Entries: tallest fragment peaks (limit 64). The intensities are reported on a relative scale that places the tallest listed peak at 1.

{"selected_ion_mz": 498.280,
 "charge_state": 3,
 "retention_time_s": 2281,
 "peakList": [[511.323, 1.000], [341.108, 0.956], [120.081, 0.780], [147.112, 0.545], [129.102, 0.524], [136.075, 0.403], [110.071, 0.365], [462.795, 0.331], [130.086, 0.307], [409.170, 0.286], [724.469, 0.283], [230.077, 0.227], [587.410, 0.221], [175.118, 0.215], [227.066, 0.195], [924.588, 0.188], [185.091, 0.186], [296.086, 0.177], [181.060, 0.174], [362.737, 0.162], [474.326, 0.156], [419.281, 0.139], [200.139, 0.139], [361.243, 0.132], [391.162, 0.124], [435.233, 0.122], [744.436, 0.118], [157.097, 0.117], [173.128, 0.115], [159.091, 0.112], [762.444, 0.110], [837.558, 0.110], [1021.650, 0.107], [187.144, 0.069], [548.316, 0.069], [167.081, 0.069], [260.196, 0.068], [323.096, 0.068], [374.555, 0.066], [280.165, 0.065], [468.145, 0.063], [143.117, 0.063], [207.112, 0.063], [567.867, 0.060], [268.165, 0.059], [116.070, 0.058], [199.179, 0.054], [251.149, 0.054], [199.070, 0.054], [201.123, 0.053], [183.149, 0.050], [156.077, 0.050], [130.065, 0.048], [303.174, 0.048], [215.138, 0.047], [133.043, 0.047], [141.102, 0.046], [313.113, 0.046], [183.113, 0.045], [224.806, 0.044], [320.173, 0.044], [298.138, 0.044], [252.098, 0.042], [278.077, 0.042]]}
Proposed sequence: EN(+0.98)NLPSLHLITIK
How sure: possible
Close rivals: ENN(+0.98)LPSLHLITIK, unlikely
Too few site-determining ions to place the modification firmly.
Source protein: Protocadherin-12 (PCDH12, Q9NPG4)
Protein positions: 471-483
Ion assignments for the leading candidate:
511.32  y9++
341.11  b3-H2O
147.11  y1
129.10  y1-H2O
110.07  imm. H
462.80  y8++
130.09  y1-NH3
724.47  y6
230.08  internal-N(+0.98)N
587.41  y5
227.07  b2-H2O
924.59  y8
185.09  internal-PS
362.74  y6++
474.33  y4
419.28  y7++
361.24  y3
435.23  internal-PSLH
157.10  internal-PS-CO
173.13  internal-SL-CO
837.56  y7
1021.65  y9
187.14  internal-IT-CO
548.32  internal-PSLHL
167.08  internal-PS-H2O
260.20  y2
567.87  y10++
251.15  internal-LH
201.12  internal-SL
215.14  internal-IT
183.11  internal-SL-H2O

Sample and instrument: The biological source of the sample is Homo sapiens. Conditions of this sample: material: urine; clinical group: healthy; extract: protein fraction (ultrafiltration retentate, digested); fraction: fraction 6; method: LC-MS/MS, Q Exactive. Fragmentation method: HCD.